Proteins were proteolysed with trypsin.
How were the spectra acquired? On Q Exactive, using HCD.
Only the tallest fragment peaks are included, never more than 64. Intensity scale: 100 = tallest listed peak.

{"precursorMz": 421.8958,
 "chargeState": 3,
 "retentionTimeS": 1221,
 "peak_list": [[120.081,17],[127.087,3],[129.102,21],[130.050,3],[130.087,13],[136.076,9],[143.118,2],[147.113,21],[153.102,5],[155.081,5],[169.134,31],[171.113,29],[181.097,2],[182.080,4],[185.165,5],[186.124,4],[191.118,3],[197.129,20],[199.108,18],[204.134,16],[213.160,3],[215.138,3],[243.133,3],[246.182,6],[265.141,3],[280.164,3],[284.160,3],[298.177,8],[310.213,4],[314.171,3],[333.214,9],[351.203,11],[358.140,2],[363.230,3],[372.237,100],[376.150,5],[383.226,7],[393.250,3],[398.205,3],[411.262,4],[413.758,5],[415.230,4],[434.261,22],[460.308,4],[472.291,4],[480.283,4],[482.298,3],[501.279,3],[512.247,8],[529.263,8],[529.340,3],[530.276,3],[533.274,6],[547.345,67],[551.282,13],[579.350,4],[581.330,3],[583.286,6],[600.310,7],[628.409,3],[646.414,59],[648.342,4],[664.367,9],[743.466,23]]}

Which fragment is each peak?
120.081  immonium F
129.102  y1-H2O
130.087  y1-NH3
147.113  y1
186.124  y2-H2O
204.134  y2
265.141  b5++
314.171  internal ALE
351.203  y3
398.205  b4-NH3
415.230  b4
512.247  b5-NH3
533.274  y5-H2O
551.282  y5
583.286  b6-NH3
600.310  b6
664.367  y6

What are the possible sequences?
KASQNALEAFGK
Confidence: 0.99

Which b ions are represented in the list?
b4, b5 and b6.

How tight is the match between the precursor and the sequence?
Against the calculated m/z of 421.8946, the error is +2.9 ppm.

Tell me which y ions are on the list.
y1, y2, y3, y5 and y6.